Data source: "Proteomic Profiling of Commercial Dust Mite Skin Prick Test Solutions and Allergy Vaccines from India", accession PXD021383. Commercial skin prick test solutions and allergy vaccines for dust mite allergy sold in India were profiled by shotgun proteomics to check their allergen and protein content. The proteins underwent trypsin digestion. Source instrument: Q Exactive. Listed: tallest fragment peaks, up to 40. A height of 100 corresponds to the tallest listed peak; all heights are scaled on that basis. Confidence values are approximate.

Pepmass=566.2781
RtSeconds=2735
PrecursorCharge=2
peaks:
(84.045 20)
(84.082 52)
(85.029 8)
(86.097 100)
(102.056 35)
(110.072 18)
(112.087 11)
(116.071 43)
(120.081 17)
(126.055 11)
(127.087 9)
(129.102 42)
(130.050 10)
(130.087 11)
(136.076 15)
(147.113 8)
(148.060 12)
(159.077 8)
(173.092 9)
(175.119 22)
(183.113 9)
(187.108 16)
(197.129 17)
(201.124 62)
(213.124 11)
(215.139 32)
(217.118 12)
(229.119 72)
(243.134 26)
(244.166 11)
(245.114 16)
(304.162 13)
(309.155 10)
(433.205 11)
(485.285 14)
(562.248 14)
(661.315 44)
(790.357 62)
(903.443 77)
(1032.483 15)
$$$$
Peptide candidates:
1) VEIEVEEER (almost certain, 99%)
Mods: none | Elemental formula: C47H78N12O20 | Monoisotopic mass: 1130.5455 Da | Matched intensity: 61% | Backbone bonds with an ion: 8 of 8 | Measured neutral mass: 1130.542 Da | Termini: one end was not made by the enzyme
Fragment matches: 86.097 (imm(L/I)) | 903.443 (y(7)) | 229.119 (b(2)) | 201.124 (a(2)) | 790.357 (y(6)) | 661.315 (y(5)) | 102.056 (imm(E)) | 215.139 (int(EI-CO)) | 243.134 (int(EI)) | 175.119 (y(1)) | 84.045 (imm(E-H2O)) | 1032.483 (y(8)) | 562.248 (y(4)) | 304.162 (y(2)) | 112.087 (imm(R-NH3)) | 433.205 (y(3))